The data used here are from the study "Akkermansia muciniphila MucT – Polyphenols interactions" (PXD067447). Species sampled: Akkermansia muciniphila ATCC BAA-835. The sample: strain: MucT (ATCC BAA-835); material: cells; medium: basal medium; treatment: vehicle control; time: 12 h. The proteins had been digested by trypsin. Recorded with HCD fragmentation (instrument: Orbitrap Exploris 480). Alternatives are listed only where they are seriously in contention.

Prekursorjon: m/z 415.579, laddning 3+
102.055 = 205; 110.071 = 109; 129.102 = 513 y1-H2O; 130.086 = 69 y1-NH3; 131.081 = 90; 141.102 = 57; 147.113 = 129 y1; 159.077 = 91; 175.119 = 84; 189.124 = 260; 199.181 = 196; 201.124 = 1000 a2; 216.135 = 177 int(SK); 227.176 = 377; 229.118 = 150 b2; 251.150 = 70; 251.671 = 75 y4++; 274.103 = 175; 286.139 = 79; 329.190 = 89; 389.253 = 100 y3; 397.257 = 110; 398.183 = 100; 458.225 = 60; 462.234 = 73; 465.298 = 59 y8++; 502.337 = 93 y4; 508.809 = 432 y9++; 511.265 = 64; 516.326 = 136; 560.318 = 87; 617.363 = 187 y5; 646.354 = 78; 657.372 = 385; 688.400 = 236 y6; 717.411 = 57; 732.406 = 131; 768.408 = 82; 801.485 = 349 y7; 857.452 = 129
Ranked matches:
  DLSKLADLNKK (confidence 99%)
Modifications: none | Molecular formula: C54H97N15O18 | Share of listed intensity explained: 51% | Bonds covered: 8 of 10 | Protein match: Redoxin domain protein (Amuc_2173, B2UPV2) | Protein positions: 267-277 | Organism: Akkermansia muciniphila | Order not shown by the fragments: D1-L2, N9-K10
Likely interfering peptide: TGDLAEPYHLK, 3+, precursor 415.22. Ions: b2 159.077, b3 274.103, y3 397.257, b5 458.225, y4 560.318, y5 657.372, y7 857.452